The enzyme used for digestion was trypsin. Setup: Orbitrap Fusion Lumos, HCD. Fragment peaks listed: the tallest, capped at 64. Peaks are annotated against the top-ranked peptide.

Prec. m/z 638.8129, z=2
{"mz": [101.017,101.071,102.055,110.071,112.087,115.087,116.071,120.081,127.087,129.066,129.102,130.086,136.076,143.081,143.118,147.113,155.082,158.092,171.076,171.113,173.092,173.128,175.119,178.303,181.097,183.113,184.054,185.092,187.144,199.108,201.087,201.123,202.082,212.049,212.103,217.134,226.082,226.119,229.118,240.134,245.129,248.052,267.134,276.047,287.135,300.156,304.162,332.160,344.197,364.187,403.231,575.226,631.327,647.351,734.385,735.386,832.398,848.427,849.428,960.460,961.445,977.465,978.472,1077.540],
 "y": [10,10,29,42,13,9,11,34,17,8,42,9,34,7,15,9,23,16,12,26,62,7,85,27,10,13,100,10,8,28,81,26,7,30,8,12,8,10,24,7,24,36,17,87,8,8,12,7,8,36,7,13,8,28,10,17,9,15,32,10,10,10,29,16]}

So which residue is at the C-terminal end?
It is arginine (R).

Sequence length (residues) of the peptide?
11 residues in total.

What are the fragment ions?
E immonium 102.055, R-NH3 immonium 112.087, F immonium 120.081, y1-NH3 158.092, a2 173.092, y1 175.119, b2 201.087, y2-NH3 287.135, b3 300.156, y2 304.162, internal-SPF 332.160, internal-PFV 344.197, y3 403.231, y5 647.351, y6 734.385, y7 848.427, y8 977.465

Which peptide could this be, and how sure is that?
AEVENSPFVER
ID confidence: almost certain, 99%

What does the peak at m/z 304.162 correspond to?
The peak at m/z 304.162 is the ion y2, which here means the last 2 residues (ER), charge 1+.

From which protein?
Heat shock protein 83 (O3P69_005598, L7UUR5), residues 547 to 557.

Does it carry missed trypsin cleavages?
Missed cleavages: none.